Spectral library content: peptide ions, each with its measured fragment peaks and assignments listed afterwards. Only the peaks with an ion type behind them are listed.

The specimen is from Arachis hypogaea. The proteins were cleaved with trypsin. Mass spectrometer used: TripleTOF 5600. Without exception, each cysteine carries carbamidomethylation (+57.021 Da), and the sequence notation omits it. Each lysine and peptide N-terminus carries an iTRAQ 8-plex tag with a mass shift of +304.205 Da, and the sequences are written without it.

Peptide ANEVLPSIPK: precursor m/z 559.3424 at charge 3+
(157.097, 7) int PS-CO
(185.093, 8) int PS
(376.257, 15) b1
(451.326, 23) y1
(490.297, 12) b2
(548.370, 100) y2
(591.347, 7) a3
(619.324, 49) b3
(690.418, 10) a4
(718.395, 52) b4
(831.501, 21) b5
(845.549, 15) y5
(997.542, 7) b7-H2O
Match probability: 99%

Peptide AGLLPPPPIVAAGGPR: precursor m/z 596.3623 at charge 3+
(183.148, 22) int LP-CO
(211.142, 14) int LP
(255.144, 12) y2-NH3
(308.195, 9) int LPP
(376.240, 50) b1
(433.266, 73) b2
(457.252, 9) y5
(518.352, 46) a3
(528.281, 12) y6
(546.349, 100) b3
(627.345, 18) y7
(659.431, 74) b4
(740.445, 9) y8
(837.493, 55) y9
(934.547, 21) y10
(1031.600, 25) y11
Match probability: 99%